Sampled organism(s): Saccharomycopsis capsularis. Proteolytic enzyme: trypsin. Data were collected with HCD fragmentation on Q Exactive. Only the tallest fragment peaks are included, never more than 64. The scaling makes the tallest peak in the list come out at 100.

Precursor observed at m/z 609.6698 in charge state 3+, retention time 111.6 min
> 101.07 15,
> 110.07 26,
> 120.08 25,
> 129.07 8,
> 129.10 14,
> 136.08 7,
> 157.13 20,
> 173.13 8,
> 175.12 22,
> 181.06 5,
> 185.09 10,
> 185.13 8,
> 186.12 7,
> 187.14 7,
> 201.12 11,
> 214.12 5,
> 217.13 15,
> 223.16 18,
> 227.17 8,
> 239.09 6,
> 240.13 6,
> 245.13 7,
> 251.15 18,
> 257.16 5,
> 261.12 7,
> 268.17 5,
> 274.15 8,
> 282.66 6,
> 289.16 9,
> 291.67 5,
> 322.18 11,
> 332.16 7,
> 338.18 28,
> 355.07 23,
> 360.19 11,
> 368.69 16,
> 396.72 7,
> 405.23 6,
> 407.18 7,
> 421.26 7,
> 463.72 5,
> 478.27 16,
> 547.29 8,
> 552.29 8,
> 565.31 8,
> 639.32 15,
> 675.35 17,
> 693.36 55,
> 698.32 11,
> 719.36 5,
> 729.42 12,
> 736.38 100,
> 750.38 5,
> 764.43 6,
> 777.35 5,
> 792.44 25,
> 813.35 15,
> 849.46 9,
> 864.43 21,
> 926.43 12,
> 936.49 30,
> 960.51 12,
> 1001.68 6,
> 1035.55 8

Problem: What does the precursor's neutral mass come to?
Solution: 1825.988 Da = 3 × (m/z − 1.00728).

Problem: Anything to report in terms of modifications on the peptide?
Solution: No, none to report.

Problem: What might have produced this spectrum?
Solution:
- HIAVGSQVVSIPSFMVR: 99%

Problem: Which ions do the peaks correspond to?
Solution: y6 at 736.38 | b7 at 693.36 | y8 at 936.49 | b7-H2O^2 at 338.18 | imm(H) at 110.07 | imm(F) at 120.08 | b8 at 792.44 | y1 at 175.12 | int(IA-CO) at 157.13 | a2 at 223.16 | b2 at 251.15 | y12^2 at 675.35 | b5 at 478.27 | y6^2 at 368.69 | imm(Q) at 101.07 | y5 at 639.32 | b10-H2O at 960.51 | int(SI) at 201.12 | b3 at 322.18 | int(PS) at 185.09 | y7 at 849.46 | y9 at 1035.55 | int(IA) at 185.13 | b6 at 565.31 | b6-H2O at 547.29 | int(SI-CO) at 173.13 | y4 at 552.29 | b6-H2O^2 at 274.15 | b8^2 at 396.72 | b4 at 421.26 | int(PSF) at 332.16 | y3 at 405.23 | y2-NH3 at 257.16 | y6-NH3 at 719.36

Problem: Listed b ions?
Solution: b2, b3, b4, b5, b6, b7 and b8.

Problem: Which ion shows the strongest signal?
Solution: Assignment for m/z 736.38: y6, i.e. the last 6 residues (PSFMVR), charge 1+.

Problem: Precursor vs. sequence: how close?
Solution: Taking 609.6697 as the calculated m/z, the error equals +0.2 ppm.

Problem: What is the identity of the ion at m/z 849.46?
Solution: That peak, m/z 849.46, is y7: the last 7 residues (IPSFMVR), charge 1+.